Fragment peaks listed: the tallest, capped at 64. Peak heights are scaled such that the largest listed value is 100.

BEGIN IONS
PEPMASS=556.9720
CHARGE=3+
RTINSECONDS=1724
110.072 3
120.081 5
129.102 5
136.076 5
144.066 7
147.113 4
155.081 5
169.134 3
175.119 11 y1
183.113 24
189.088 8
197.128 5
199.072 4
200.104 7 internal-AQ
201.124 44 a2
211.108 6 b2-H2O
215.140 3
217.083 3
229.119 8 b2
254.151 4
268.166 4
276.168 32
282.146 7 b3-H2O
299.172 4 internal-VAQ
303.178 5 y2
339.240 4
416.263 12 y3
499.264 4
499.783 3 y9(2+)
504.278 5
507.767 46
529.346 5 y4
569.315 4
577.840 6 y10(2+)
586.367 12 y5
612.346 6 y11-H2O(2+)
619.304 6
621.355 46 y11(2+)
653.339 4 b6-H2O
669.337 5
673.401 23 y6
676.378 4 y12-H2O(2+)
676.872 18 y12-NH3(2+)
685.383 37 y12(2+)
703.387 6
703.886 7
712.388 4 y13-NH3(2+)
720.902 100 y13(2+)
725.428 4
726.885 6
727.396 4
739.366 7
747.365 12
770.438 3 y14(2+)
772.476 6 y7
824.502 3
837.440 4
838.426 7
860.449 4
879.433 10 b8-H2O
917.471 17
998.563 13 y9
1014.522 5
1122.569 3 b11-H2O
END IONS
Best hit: EVAQSRPEVSGLLQR
Estimated confidence: 99%
Elemental formula: C70H121N23O24
Precursor mass error: -0.8 ppm
Intensity explained: 59%
Backbone bonds with an ion: 13 of 14
Source protein: Phosphatidylinositol-3-phosphatase SAC1 (Sac1, Q9W0I6)
Protein positions: 147-161
Order not shown by the fragments: P7-E8
Probable second peptide in the scan: VPGIQDIDTR, 2+, precursor 557.30. Ions: 197.128 [b2]; 254.151 [b3]; 276.168 [y2]; 504.278 [y4]; 619.304 [y5]; 747.365 [y6]; 860.449 [y7]; 917.471 [y8]; 1014.522 [y9]

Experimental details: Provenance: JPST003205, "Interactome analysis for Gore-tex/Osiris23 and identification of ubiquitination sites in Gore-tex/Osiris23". Species of origin: Drosophila melanogaster. Recorded for this sample: strain: Schneider 2 (S2) cells; material: cultured cells; medium: Sf-900II serum-free medium. Proteins were digested with trypsin.